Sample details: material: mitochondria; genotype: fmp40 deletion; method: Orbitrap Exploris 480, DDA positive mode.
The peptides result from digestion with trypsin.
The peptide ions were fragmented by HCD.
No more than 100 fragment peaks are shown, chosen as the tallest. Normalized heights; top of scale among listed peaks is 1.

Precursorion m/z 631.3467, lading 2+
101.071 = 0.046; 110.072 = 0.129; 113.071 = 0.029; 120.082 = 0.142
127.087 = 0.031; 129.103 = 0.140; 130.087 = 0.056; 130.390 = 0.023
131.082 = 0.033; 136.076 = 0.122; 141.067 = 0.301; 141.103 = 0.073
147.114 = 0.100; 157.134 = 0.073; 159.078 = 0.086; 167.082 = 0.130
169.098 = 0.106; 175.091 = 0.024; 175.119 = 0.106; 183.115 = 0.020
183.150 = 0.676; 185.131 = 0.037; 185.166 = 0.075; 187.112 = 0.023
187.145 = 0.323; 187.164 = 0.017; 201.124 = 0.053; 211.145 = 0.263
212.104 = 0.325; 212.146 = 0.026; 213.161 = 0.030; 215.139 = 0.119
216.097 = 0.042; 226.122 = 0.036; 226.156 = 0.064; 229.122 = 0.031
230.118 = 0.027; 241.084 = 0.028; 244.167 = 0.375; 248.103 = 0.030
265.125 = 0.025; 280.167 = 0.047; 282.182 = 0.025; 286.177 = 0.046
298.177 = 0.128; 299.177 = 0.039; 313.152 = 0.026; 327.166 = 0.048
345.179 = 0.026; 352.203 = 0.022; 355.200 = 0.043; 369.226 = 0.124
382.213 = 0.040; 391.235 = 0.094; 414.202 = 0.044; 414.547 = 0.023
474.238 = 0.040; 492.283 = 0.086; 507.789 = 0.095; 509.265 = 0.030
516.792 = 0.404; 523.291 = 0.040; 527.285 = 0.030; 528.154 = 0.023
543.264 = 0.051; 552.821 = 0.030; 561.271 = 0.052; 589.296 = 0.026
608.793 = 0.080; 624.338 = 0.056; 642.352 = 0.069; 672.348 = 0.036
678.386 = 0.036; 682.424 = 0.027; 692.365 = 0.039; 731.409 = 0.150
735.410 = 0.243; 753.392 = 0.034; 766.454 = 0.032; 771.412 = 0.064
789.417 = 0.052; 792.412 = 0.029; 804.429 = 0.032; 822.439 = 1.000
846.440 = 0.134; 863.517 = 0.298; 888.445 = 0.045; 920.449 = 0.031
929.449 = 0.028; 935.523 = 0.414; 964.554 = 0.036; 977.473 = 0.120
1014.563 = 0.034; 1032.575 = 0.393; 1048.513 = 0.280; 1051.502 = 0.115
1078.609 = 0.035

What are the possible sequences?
{"GTAPLSGSVTFPK": "99%"}

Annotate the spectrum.
120.082 -> immonium F | 129.103 -> y1-18 | 130.087 -> y1-17 | 131.082 -> a2 | 141.067 -> b2-18 | 141.103 -> internal-AP-28 | 147.114 -> y1 | 159.078 -> b2 | 169.098 -> internal-AP | 183.115 -> internal-LS-18 | 183.150 -> internal-PL-28 | 201.124 -> internal-LS | 211.145 -> internal-PL | 212.104 -> b3-18 | 226.156 -> y2-18 | 244.167 -> y2 | 280.167 -> internal-PLS-18 | 282.182 -> internal-APL | 298.177 -> internal-PLS | 327.166 -> b4 | 345.179 -> internal-LSGS | 355.200 -> internal-PLSG | 391.235 -> y3 | 492.283 -> y4 | 507.789 -> y10-18(2+) | 516.792 -> y10(2+) | 527.285 -> b6 | 678.386 -> y6 | 735.410 -> y7 | 804.429 -> y8-18 | 822.439 -> y8 | 935.523 -> y9 | 1014.563 -> y10-18 | 1032.575 -> y10